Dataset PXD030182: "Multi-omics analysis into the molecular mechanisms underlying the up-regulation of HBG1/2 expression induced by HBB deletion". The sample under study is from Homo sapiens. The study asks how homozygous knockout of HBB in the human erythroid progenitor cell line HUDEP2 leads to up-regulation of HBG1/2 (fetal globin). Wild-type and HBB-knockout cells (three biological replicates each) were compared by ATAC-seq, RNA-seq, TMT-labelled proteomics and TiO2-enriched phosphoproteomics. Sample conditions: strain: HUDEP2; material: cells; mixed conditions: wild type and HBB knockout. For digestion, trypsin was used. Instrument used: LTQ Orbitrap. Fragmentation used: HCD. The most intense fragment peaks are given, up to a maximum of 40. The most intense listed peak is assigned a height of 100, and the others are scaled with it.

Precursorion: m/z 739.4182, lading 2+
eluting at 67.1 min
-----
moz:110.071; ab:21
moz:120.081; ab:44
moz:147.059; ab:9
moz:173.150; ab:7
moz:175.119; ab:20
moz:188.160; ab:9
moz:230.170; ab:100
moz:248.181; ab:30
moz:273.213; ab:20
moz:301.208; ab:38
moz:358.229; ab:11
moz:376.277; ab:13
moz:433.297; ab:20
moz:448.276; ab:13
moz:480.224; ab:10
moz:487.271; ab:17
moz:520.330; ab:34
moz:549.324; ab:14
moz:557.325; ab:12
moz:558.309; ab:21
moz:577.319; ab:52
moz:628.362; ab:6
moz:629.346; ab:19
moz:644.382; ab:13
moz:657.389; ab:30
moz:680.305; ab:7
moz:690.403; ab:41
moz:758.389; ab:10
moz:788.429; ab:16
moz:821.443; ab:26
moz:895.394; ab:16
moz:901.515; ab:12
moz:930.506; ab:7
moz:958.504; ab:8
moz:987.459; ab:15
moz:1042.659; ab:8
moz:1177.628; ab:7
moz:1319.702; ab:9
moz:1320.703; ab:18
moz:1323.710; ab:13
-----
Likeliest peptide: (tmt)-AFELMHSGK(tmt), 99%
Mods: a TMT 6/10/11-plex tag on the N-terminus and a TMT 6/10/11-plex tag on K9
Chemical formula: C61[13C]8H110N14[15N]2O17S
Error: +3.6 ppm
Bond coverage: 8 of 8
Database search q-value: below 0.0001
Protein: Alcohol dehydrogenase class-3 (ADH5, P11766)
Taxon: Homo sapiens
Precursor neutral mass: 1476.822 Da
Order not fixed by the main ion series: none
Ions assigned: 110.071 -> H immonium, 120.081 -> F immonium, 230.170 -> cleaved tag, 273.213 -> a1, 301.208 -> b1, 376.277 -> y1, 433.297 -> y2, 448.276 -> b2, 520.330 -> y3, 549.324 -> a3, 577.319 -> b3, 657.389 -> y4, 690.403 -> b4, 788.429 -> y5, 821.443 -> b5, 901.515 -> y6, 930.506 -> a6, 958.504 -> b6, 1177.628 -> y8